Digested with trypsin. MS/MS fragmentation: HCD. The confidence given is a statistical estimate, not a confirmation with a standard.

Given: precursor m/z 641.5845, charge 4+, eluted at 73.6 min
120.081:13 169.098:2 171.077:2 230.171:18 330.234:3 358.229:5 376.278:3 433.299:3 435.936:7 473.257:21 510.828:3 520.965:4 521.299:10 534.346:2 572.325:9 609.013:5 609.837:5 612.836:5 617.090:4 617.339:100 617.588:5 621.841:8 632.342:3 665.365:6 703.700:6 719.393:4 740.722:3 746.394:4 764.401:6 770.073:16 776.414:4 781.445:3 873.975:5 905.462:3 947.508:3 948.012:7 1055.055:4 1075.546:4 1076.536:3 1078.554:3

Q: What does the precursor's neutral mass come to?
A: M = (m/z − 1.00728) × 4 = 2562.309 Da.

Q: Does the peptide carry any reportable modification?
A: Yes, it carries a TMT 6/10/11-plex tag on the N-terminus, phosphorylation on S8, a TMT 6/10/11-plex tag on K12 and a TMT 6/10/11-plex tag on K16.

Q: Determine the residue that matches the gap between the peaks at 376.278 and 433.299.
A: The match is glycine (G): gap 57.021, residue mass 57.021.

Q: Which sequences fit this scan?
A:
- (+229.16)-QDVFGEGS(+79.97)EERK(+229.16)ETGK(+229.16)	firm

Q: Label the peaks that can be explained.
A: 120.081 imm F, 230.171 tag ion, 330.234 a1, 358.229 b1, 376.278 y1, 433.299 y2, 435.936 y7+++, 473.257 b2, 510.828 y5++, 534.346 y3, 572.325 b3, 617.090 precursor-H3PO4++++, 719.393 b4, 776.414 b5, 873.975 y12-H3PO4++, 905.462 b6, 947.508 y13-H3PO4++

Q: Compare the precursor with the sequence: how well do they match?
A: The calculated m/z equals 641.5807; accordingly, the error equals +6.0 ppm.

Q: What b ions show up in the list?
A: b1, b2, b3, b4, b5 and b6.